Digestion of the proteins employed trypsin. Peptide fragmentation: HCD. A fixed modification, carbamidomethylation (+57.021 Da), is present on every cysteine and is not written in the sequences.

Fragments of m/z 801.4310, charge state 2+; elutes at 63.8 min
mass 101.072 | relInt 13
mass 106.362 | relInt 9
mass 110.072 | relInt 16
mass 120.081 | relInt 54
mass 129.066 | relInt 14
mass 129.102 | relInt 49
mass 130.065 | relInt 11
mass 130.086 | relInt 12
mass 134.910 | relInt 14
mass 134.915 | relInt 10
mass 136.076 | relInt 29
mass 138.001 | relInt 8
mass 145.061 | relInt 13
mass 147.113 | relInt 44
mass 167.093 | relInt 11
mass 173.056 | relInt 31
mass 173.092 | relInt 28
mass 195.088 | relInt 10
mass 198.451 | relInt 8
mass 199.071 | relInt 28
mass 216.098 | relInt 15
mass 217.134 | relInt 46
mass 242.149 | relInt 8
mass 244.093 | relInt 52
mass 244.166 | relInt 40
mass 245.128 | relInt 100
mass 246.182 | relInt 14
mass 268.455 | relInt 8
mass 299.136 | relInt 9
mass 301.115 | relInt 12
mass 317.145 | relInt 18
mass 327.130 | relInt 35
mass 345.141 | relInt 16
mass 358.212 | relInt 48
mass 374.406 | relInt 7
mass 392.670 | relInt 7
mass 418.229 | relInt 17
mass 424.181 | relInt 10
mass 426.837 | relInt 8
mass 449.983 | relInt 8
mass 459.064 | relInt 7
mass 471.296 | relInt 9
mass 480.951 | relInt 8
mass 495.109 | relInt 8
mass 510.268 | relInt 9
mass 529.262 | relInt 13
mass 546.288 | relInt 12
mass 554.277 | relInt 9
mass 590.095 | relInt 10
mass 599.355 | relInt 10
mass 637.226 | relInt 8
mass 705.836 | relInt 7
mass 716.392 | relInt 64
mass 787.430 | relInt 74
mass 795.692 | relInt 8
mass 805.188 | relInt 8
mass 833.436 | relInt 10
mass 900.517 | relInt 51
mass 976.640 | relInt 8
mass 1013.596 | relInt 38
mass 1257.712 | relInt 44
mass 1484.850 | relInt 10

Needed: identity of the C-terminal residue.
Lysine [K].

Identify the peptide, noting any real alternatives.
N[+0.9840]GATPFIIAGIQGDVK
Match probability: 0.98
Could also be: none close

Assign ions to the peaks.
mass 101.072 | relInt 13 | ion imm(Q)
mass 106.362 | relInt 9 | ion ?
mass 110.072 | relInt 16 | ion ?
mass 120.081 | relInt 54 | ion imm(F)
mass 129.066 | relInt 14 | ion int(GA)
mass 129.102 | relInt 49 | ion y_1-H2O
mass 130.065 | relInt 11 | ion ?
mass 130.086 | relInt 12 | ion y_1-NH3
mass 134.910 | relInt 14 | ion ?
mass 134.915 | relInt 10 | ion ?
mass 136.076 | relInt 29 | ion ?
mass 138.001 | relInt 8 | ion ?
mass 145.061 | relInt 13 | ion a_2
mass 147.113 | relInt 44 | ion y_1
mass 167.093 | relInt 11 | ion ?
mass 173.056 | relInt 31 | ion b_2
mass 173.092 | relInt 28 | ion int(AT)
mass 195.088 | relInt 10 | ion ?
mass 198.451 | relInt 8 | ion ?
mass 199.071 | relInt 28 | ion ?
mass 216.098 | relInt 15 | ion a_3
mass 217.134 | relInt 46 | ion int(PF-CO)
mass 242.149 | relInt 8 | ion int(IQ)
mass 244.093 | relInt 52 | ion b_3
mass 244.166 | relInt 40 | ion ?
mass 245.128 | relInt 100 | ion int(PF)
mass 246.182 | relInt 14 | ion y_2
mass 268.455 | relInt 8 | ion ?
mass 299.136 | relInt 9 | ion ?
mass 301.115 | relInt 12 | ion int(QGD)
mass 317.145 | relInt 18 | ion a_4
mass 327.130 | relInt 35 | ion b_4-H2O
mass 345.141 | relInt 16 | ion b_4
mass 358.212 | relInt 48 | ion int(PFI)
mass 374.406 | relInt 7 | ion ?
mass 392.670 | relInt 7 | ion ?
mass 418.229 | relInt 17 | ion y_4
mass 424.181 | relInt 10 | ion b_5-H2O
mass 426.837 | relInt 8 | ion ?
mass 449.983 | relInt 8 | ion ?
mass 459.064 | relInt 7 | ion ?
mass 471.296 | relInt 9 | ion int(PFII)
mass 480.951 | relInt 8 | ion ?
mass 495.109 | relInt 8 | ion ?
mass 510.268 | relInt 9 | ion ?
mass 529.262 | relInt 13 | ion y_5-NH3
mass 546.288 | relInt 12 | ion y_5
mass 554.277 | relInt 9 | ion ?
mass 590.095 | relInt 10 | ion ?
mass 599.355 | relInt 10 | ion int(PFIIAG)
mass 637.226 | relInt 8 | ion ?
mass 705.836 | relInt 7 | ion ?
mass 716.392 | relInt 64 | ion y_7
mass 787.430 | relInt 74 | ion y_8
mass 795.692 | relInt 8 | ion ?
mass 805.188 | relInt 8 | ion ?
mass 833.436 | relInt 10 | ion ?
mass 900.517 | relInt 51 | ion y_9
mass 976.640 | relInt 8 | ion ?
mass 1013.596 | relInt 38 | ion y_10
mass 1257.712 | relInt 44 | ion y_12
mass 1484.850 | relInt 10 | ion ?